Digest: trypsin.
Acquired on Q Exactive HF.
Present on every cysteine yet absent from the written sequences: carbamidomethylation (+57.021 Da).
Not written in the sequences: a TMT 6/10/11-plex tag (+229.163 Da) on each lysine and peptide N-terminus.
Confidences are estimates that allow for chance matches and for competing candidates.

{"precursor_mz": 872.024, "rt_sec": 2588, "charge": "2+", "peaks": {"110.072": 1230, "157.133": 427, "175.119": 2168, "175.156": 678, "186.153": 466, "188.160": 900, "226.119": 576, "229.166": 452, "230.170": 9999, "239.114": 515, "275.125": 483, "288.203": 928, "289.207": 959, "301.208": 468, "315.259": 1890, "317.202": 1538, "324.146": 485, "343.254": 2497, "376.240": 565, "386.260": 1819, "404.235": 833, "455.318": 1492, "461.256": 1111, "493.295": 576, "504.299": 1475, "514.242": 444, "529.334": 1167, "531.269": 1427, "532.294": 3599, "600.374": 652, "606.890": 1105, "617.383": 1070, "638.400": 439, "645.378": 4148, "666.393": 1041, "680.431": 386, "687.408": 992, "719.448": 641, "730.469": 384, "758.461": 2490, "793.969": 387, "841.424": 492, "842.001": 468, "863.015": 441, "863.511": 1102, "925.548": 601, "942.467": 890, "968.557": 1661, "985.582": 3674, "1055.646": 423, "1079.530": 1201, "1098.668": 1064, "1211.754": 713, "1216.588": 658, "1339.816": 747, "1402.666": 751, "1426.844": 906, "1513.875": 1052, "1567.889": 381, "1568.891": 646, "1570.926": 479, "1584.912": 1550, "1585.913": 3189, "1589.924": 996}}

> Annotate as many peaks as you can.
175.119 is y1+ +R | 531.269 is y4+ +PQM | 985.582 is y6+ +PK | 493.295 is y6++ | 1098.668 is y7+ +L | 1211.754 is y8+ +L | 1339.816 is y10+ +GA | 1426.844 is y11+ +S | 317.202 is b1+ +S | 404.235 is b2+ +S | 461.256 is b3+ +G | 532.294 is b4+ +A | 645.378 is b5+ +L | 758.461 is b6+ +L | 606.890 is b8++ +PK | 719.448 is b10++ +PQ | 514.242 is y4-NH3+ | 968.557 is y6-NH3+ | 289.207 is a1+ | 376.240 is a2+ | 504.299 is a4+ | 617.383 is a5+ | 730.469 is a6+ | 863.015 is parent-H2O++ | 863.511 is parent-NH3++ | 226.119 is int(PQ) | 455.318 is int(PK) | 680.431 is int(PKPQ) | 230.170 is whole tag

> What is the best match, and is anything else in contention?
1. SSGALLPKPQMR (high)

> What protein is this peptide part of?
Cytochrome c oxidase subunit 6C (Cox6c, Q9CPQ1), residues 2 to 13.

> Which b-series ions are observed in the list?
b1, b2, b3, b4, b5, b6, b8 and b10.